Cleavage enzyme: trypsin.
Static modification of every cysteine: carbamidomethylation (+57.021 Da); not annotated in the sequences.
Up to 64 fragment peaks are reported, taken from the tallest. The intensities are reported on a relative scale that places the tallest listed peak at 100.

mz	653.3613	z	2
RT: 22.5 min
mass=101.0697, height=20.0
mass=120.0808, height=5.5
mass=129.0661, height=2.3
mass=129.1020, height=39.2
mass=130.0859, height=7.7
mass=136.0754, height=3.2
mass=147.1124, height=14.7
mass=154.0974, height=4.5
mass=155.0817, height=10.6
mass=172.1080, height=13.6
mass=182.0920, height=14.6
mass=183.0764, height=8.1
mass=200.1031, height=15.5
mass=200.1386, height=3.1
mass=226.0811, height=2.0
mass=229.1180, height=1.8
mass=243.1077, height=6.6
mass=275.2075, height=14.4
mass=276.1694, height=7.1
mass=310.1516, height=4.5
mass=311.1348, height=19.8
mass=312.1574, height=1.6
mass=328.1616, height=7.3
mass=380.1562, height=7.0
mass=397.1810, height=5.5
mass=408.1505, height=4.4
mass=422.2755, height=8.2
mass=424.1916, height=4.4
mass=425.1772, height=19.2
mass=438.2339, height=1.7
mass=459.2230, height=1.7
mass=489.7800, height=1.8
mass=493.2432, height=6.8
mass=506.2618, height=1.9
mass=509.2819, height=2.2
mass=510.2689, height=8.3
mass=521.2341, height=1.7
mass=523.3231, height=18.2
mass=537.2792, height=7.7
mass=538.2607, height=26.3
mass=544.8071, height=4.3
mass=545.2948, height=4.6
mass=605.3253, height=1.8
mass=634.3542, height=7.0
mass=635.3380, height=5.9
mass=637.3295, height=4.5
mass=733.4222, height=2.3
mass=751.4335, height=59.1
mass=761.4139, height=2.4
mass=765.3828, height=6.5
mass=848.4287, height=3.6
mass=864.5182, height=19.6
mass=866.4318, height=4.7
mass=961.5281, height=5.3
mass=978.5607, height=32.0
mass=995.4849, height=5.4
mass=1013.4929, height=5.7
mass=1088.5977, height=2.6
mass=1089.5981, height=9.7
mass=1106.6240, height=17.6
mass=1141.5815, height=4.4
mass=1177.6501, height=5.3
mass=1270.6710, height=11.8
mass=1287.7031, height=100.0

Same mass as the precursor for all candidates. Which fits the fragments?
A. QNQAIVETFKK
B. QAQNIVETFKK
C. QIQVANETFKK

B fits best.

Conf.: firm, 99%
Peak assignments:
147.1124	y1 +K
275.2075	y2 +K
422.2755	y3 +F
523.3231	y4 +T
751.4335	y6 +VE
864.5182	y7 +I
978.5607	y8 +N
489.7800	y8^2+
1106.6240	y9 +Q
1177.6501	y10 +A
200.1031	b2 +QA
328.1616	b3 +Q
129.1020	y1-H2O
130.0859	y1-NH3
634.3542	y5-H2O
635.3380	y5-NH3
733.4222	y6-H2O
961.5281	y8-NH3
1089.5981	y9-NH3
544.8071	y9-H2O^2+
545.2948	y9-NH3^2+
182.0920	b2-H2O
183.0764	b2-NH3
310.1516	b3-H2O
311.1348	b3-NH3
424.1916	b4-H2O
425.1772	b4-NH3
537.2792	b5-H2O
538.2607	b5-NH3
637.3295	b6-NH3
765.3828	b7-H2O
866.4318	b8-H2O
101.0697	a1
172.1080	a2
229.1180	internal VE
243.1077	internal QN
276.1694	internal FK
506.2618	internal ETFK
120.0808	imm F